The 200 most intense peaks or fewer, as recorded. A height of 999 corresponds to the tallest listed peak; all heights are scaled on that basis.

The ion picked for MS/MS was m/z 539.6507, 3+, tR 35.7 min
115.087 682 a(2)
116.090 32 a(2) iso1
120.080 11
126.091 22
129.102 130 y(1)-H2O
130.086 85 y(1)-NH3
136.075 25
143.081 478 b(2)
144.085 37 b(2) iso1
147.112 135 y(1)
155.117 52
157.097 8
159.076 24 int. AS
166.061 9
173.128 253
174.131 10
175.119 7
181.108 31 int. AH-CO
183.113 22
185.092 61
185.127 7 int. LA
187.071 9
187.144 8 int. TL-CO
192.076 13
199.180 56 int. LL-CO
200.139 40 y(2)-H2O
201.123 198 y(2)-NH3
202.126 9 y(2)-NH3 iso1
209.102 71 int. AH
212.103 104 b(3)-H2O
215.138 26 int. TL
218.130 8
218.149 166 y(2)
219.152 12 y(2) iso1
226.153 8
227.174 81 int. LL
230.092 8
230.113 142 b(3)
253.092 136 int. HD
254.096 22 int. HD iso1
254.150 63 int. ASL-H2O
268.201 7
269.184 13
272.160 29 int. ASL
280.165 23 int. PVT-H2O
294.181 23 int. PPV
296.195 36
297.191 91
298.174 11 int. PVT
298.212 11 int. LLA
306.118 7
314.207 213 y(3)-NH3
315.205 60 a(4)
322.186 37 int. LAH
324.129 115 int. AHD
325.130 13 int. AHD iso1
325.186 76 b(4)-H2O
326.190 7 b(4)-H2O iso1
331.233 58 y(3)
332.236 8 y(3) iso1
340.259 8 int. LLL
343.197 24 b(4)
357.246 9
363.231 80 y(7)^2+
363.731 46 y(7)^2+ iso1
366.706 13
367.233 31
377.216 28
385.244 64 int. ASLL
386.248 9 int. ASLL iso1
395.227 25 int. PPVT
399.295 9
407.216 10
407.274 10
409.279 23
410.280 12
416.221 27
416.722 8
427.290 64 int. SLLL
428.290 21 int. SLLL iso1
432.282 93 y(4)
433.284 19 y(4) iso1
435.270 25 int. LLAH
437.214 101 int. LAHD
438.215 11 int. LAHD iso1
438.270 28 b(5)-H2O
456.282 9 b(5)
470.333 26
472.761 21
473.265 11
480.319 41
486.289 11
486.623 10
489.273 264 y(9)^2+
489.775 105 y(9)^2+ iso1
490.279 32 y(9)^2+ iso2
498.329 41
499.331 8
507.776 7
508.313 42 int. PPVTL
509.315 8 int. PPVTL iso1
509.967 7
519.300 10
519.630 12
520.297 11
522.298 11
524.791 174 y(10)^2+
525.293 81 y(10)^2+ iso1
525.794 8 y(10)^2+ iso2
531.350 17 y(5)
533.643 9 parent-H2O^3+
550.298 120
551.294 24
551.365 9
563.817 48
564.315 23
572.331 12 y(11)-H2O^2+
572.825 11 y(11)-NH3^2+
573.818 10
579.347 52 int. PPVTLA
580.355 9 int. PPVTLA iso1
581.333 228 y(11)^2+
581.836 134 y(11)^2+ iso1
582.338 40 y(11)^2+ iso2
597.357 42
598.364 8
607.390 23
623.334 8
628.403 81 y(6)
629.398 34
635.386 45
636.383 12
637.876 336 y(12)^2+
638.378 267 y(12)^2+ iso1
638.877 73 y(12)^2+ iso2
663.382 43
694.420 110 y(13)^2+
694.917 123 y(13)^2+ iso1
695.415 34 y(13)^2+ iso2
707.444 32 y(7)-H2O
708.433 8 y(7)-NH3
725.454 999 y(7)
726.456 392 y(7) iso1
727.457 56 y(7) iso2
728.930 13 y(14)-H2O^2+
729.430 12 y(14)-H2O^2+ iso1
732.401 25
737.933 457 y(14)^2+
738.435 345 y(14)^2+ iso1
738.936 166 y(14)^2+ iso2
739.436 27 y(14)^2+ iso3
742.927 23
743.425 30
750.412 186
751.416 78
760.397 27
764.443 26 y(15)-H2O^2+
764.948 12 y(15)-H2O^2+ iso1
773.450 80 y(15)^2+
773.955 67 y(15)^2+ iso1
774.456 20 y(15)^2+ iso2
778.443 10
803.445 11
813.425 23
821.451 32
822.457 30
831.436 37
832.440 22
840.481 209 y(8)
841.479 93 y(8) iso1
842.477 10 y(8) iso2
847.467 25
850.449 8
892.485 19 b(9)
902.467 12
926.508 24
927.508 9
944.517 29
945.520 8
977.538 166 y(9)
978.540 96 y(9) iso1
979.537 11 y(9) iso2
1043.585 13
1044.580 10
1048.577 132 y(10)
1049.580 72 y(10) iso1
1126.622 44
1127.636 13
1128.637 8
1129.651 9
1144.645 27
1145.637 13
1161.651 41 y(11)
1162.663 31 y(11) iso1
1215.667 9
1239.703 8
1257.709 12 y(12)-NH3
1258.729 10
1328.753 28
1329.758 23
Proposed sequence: AASLLLAHDPPVTLAK
Est. probability: 99%
Lower-ranked matches: none
Molecular formula: C74H125N19O21
Share of listed intensity explained: 81%
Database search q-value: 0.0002
Neutral mass: 1615.930 Da

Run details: Conditions of this sample: material: salivary glands (mature females); extract: soluble protein, trypsin digest. Proteins were subjected to digestion with trypsin. Instrument used: Q Exactive Plus.